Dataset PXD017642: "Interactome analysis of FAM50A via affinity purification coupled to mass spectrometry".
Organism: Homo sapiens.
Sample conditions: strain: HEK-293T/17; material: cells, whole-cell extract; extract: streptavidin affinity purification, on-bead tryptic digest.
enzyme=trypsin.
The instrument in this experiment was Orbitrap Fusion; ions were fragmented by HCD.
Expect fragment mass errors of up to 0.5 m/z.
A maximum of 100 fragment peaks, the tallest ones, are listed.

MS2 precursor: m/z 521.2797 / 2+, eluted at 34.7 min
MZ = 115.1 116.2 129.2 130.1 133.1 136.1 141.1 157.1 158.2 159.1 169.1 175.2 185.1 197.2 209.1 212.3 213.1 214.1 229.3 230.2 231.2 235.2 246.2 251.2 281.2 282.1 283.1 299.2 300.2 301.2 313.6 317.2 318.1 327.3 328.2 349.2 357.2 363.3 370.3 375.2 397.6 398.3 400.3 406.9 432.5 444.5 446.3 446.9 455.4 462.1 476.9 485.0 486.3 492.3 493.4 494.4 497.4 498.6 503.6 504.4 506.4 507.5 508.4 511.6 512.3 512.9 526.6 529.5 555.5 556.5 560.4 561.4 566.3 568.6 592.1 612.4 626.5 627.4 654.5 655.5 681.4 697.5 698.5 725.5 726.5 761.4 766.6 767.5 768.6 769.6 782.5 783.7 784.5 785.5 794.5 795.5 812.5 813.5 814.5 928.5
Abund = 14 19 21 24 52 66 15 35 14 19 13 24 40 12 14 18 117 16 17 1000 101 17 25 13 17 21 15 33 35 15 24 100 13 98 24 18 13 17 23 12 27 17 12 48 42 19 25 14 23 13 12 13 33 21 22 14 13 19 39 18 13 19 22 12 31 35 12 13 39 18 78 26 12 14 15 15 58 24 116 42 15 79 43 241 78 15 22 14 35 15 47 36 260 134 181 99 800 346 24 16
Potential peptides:
  IGRPMVASPN (99%)
Modifications: none
Molecular formula: C44H76N14O13S
Calculated monoisotopic mass: 1040.5437 Da
Matched intensity: 63%
Bonds covered: 6 of 9
Protein: Isoform 6 of Ankyrin repeat and KH domain-containing protein 1 (ANKHD1, Q8IWZ3-6)
Protein positions: 2549-2558
Neutral mass: 1040.545 Da
Specificity: one end was not made by the enzyme
Assignments:
* 133.1 = y1 +N
* 230.2 = y2 +P
* 317.2 = y3 +S
* 327.3 = b3 +IGR
* 555.5 = b5 +PM
* 654.5 = b6 +V
* 725.5 = b7 +A
* 812.5 = b8 +S
* 213.1 = y2-17
* 300.2 = y3-17
* 370.3 = y4-18
* 794.5 = b8-18
* 626.5 = a6
* 784.5 = a8
* 556.5 = b5 isotope
* 655.5 = b6 isotope
* 726.5 = b7 isotope
* 813.5 = b8 isotope